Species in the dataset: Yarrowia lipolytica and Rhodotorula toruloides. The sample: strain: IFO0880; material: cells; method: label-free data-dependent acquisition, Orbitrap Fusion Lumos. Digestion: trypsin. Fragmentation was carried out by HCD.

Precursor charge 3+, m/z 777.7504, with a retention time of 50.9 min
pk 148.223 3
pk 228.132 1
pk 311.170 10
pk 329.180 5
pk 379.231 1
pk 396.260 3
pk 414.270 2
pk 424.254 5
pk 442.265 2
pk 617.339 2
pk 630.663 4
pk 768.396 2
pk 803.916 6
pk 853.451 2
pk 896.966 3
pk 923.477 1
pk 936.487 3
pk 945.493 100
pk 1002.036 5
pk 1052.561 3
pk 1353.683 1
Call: GGLTIPSVASSQPRPASSTPPPAR
Conf.: highly likely, 90%
PTMs: none
Elemental formula: C100H167N31O33
Matched intensity: 88%
Bond coverage: 7 of 23
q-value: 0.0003
From protein: RNase III domain-containing protein (AAT19DRAFT_12885, A0A2T0ACZ2)
Protein positions: 303-326
Protein's organism: Rhodotorula toruloides
Peak assignments: b3 = 228.132, b4-H2O = 311.170, b4 = 329.180, a5 = 414.270, b5-H2O = 424.254, b5 = 442.265, y12^2+ = 617.339, y15^2+ = 768.396, y17^2+ = 853.451, y18^2+ = 896.966, y19-H2O^2+ = 936.487, y19^2+ = 945.493, y20^2+ = 1002.036, y21^2+ = 1052.561